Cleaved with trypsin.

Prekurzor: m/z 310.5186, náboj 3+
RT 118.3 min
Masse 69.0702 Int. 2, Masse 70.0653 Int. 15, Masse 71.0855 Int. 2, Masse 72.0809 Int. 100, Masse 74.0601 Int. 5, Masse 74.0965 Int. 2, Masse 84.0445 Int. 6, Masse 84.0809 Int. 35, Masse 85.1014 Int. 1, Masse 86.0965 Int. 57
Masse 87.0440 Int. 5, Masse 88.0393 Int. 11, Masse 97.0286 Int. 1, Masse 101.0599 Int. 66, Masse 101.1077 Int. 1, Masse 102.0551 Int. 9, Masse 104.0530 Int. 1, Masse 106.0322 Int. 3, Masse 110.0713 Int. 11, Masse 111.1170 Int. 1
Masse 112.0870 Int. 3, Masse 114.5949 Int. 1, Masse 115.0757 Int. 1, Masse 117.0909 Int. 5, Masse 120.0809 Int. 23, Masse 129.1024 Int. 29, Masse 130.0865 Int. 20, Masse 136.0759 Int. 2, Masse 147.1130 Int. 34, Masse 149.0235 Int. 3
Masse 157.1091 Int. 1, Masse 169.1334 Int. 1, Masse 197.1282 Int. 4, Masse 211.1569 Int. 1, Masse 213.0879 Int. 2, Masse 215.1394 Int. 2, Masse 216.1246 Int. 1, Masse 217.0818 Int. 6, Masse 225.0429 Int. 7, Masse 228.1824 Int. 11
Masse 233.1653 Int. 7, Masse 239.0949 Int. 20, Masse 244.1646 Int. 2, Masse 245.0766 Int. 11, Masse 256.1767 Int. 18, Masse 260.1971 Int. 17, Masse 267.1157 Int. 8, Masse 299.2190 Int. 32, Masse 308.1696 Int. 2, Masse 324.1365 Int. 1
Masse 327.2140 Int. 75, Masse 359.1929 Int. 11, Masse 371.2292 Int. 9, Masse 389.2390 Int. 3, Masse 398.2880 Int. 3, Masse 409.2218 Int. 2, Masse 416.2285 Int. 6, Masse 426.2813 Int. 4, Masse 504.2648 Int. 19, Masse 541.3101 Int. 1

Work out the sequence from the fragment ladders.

The neutral mass is 928.534 Da for the 3+ precursor at m/z 310.5186.

With water plus a proton (19.018) as the starting point, the y ladder from the C-terminus reads:
y1 147.1130: +128.0952 = K
y2 260.1971: +113.0841 = L/I
y3 389.2390: +129.0419 = E
y4 504.2648: +115.0258 = D
Going from the last y ion to the whole peptide (MH+): 425.28 = residues not identified by this step

For the b series, read from the N-terminus and start from a proton (1.007):
b2 256.1767: +255.1694 = perhaps R + V (order unknown)
b3 327.2140: +71.0373 = A
b4 426.2813: +99.0673 = V
b5 541.3101: +115.0288 = D
Subtract the last b ion from the whole peptide (MH+, less water): 370.22 = residues not identified by this step

Partial sequence: [255.1694 Da]AVDELK. Any L could be I.

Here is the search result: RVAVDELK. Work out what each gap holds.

255.1694: RV, 255.170 by calculation
Peptide mass: 928.534 Da (calculated).

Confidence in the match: 99%
Matched peaks: 147.1130 -> y1; 74.0601 -> y1++; 260.1971 -> y2; 389.2390 -> y3; 504.2648 -> y4; 256.1767 -> b2; 327.2140 -> b3; 426.2813 -> b4; 541.3101 -> b5; 129.1024 -> y1-H2O; 130.0865 -> y1-NH3; 371.2292 -> y3-H2O; 120.0809 -> b2-NH3++; 228.1824 -> a2; 299.2190 -> a3; 398.2880 -> a4; 217.0818 -> int DE-CO; 245.0766 -> int DE; 72.0809 -> V immonium; 84.0445 -> E-H2O immonium; 84.0809 -> K-NH3 immonium; 86.0965 -> L/I immonium; 88.0393 -> D immonium; 101.1077 -> K immonium; 102.0551 -> E immonium; 112.0870 -> R-NH3 immonium